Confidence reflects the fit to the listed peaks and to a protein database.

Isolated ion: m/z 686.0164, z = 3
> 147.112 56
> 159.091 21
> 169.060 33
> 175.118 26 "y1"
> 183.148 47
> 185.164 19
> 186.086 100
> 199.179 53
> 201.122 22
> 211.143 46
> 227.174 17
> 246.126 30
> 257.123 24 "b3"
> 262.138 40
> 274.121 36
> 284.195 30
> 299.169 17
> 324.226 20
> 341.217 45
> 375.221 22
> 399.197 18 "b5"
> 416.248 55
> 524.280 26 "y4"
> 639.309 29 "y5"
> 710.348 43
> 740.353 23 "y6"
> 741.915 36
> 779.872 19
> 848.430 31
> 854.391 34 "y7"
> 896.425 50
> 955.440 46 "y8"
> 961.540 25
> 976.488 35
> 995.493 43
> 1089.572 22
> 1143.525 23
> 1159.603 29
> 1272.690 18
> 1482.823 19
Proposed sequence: GAQAAIVVYDITNTDTFTR [probable]
Modified residues: none
Molecular formula: C90H142N24O31
Calculated mass: 2055.0273 Da
Error: +0.0 ppm
Cleavages seen: 8 of 18
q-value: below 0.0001
From protein: small monomeric GTPase (RAB5C, A0A671XSQ8)
Taxon: Sparus aurata
Observed mass: 2055.027 Da

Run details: The sample was taken from Sparus aurata. The sample: material: skin mucus; treatment: hypoxia. Digestion was done with trypsin. The instrument was Q Exactive.